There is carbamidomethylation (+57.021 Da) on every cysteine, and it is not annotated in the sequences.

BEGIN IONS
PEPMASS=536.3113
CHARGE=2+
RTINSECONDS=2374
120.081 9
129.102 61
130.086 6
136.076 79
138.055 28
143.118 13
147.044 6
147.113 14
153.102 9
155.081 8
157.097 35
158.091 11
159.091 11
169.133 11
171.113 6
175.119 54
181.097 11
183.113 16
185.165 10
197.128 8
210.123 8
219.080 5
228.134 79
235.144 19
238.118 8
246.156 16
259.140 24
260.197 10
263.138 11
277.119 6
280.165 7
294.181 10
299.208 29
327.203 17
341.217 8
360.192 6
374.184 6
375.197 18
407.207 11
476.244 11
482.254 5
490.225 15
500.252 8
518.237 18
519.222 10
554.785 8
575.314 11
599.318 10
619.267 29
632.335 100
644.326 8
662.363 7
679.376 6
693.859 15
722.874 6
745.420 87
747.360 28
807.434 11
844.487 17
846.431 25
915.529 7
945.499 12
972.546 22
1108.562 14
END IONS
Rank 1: VGAVIGVTEAR
Confidence in the match: near certain, 99%
Calculated monoisotopic mass: 1070.6084 Da; Matched intensity: 51%; Bond coverage: 10 of 10; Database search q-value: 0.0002; Protein: Exodeoxyribonuclease 7 large subunit (Ferpe_1832, H9UEE0); Position in protein: 316-326; Precursor neutral mass: 1070.608 Da
Peak identities: a2 at 129.102 | internal AV-CO at 143.118 | b2 at 157.097 | y1-NH3 at 158.091 | internal AV at 171.113 | y1 at 175.119 | b3-H2O at 210.123 | b3 at 228.134 | y2 at 246.156 | a4 at 299.208 | b4 at 327.203 | internal GAVI at 341.217 | y3 at 375.197 | y4 at 476.244 | y5 at 575.314 | y6 at 632.335 | y7 at 745.420 | y8 at 844.487 | y9 at 915.529 | y10 at 972.546

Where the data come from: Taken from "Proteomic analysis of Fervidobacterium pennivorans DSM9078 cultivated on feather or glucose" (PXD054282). Taxon: Fervidobacterium pennivorans DSM 9078. The sample: strain: DSM 9078; genome: CP003260. Peptides were produced with trypsin as the protease. Tandem mass spectra were obtained on Orbitrap Exploris 480.